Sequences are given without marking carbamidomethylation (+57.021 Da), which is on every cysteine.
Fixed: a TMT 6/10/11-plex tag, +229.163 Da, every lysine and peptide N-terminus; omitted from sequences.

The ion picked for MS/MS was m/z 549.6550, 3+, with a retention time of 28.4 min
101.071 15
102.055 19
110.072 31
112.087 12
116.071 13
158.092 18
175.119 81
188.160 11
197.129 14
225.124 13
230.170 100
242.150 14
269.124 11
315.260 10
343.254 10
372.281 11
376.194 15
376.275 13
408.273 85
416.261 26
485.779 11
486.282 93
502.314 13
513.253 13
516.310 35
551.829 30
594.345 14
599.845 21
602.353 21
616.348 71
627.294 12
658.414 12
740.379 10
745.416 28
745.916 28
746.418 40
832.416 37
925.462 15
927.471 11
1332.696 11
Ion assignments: 101.071 immonium Q, 102.055 immonium E, 112.087 immonium R-NH3, 158.092 y1-NH3, 175.119 y1, 230.170 tag ion, 315.260 a1, 343.254 b1, 408.273 b3++, 416.261 y3, 516.310 b5++, 551.829 b6++, 832.416 y7
Best hit: LKDSEAELQR (0.99)
Modified residues: only the fixed ones; Formula: C65[13C]8H125N17[15N]2O23; Intensity explained: 45%; Cleavages seen: 6 of 9; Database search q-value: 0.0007; Protein match: Septin-7 (Septin7, O55131); Location: 371-380

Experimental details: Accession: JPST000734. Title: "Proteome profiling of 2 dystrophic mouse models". The sample material stems from Mus musculus. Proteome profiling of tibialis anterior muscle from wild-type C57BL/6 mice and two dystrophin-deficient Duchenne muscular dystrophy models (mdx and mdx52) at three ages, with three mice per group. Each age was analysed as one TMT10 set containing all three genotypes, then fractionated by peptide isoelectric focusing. Sample details: strain: C57BL/6 background; material: tibialis anterior muscle; health: mixed: healthy and Duchenne muscular dystrophy models; multiplexed genotypes: wild type, mdx, mdx52 (3 mice each); fraction: IEF fraction 63. Digestion protease: trypsin. For these measurements the instrument was Q Exactive and fragmentation was done by HCD.